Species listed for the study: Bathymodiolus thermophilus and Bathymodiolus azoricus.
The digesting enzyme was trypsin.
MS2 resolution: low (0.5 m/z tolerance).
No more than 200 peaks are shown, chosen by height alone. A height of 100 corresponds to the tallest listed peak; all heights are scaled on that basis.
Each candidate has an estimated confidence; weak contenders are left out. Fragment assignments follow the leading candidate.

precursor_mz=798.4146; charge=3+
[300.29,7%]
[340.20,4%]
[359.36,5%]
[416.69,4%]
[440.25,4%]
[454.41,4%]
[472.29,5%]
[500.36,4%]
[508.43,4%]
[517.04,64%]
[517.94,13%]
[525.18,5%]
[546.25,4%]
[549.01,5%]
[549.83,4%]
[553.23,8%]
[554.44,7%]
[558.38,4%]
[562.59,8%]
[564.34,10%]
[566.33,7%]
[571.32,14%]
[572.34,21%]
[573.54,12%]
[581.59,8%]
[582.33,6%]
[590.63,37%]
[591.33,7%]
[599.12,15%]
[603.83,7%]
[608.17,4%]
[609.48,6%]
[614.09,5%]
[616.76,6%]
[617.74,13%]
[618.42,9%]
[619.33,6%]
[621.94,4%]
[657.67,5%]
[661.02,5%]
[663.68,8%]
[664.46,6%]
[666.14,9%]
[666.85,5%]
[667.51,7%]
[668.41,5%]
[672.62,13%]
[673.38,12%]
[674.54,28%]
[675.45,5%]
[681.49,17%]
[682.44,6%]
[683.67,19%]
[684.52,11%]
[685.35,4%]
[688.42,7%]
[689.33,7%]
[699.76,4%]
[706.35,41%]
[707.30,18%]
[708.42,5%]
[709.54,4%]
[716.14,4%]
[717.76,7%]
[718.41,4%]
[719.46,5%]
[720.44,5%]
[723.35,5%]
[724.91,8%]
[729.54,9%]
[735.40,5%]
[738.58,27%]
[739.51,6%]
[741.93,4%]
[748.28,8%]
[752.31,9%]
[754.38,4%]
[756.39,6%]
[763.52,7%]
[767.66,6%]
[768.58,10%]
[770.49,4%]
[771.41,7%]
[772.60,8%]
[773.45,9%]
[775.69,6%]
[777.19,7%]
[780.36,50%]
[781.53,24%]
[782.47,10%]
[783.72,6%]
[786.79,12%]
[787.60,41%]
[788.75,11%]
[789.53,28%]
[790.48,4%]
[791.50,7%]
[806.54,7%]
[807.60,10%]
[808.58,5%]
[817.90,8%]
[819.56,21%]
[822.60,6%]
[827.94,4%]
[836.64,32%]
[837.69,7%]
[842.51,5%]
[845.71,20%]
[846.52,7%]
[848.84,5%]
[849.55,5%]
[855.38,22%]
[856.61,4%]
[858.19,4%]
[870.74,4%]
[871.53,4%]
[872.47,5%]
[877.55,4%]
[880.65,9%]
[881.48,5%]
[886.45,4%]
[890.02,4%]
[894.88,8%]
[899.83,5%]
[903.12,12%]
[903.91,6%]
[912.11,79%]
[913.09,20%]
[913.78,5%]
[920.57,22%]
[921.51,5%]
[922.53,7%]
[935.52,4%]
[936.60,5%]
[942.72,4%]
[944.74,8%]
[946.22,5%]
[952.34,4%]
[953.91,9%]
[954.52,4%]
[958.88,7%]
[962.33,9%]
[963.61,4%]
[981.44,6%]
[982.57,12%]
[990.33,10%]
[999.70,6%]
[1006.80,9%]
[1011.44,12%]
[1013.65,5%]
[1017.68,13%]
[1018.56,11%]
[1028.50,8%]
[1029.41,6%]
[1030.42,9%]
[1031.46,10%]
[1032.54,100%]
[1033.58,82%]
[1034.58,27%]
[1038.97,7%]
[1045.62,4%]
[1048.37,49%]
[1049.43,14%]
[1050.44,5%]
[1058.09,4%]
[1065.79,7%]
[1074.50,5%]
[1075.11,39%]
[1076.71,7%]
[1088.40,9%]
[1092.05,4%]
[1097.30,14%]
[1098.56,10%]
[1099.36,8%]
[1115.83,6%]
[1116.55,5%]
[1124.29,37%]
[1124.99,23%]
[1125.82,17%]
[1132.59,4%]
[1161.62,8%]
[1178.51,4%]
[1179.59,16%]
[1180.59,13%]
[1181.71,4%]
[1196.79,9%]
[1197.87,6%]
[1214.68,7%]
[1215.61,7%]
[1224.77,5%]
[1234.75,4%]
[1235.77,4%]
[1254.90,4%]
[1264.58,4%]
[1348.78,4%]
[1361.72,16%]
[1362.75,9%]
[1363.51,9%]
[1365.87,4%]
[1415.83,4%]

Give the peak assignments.
y3 359.36 | y5 572.34 | y6 719.46 | y7 806.54 | y8 935.52 | y9 1032.54 | y9^2 517.04 | y10 1179.59 | y10^2 590.63 | y12^2 683.67 | y15^2 855.38 | y16^2 912.11 | y18^2 990.33 | y20^2 1097.30 | b3 300.29 | b5 472.29 | b6 571.32 | b10 1028.50 | b12 1214.68 | b13 1361.72 | b13^2 681.49 | b21^2 1124.29 | b6-H2O 553.23 | b8-H2O 780.36 | b10-NH3 1011.44 | y7-NH3 or y14-H2O^2 789.53 | b8-H2O iso1 781.53 | b10 iso1 1029.41 | y9 iso1 1033.58 | y10 iso1 1180.59 | b12 iso1 1215.61 | b13 iso1 1362.75

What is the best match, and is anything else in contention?
SIVDGVNLTESVM[+15.9949]PESFNVLVK (almost certain)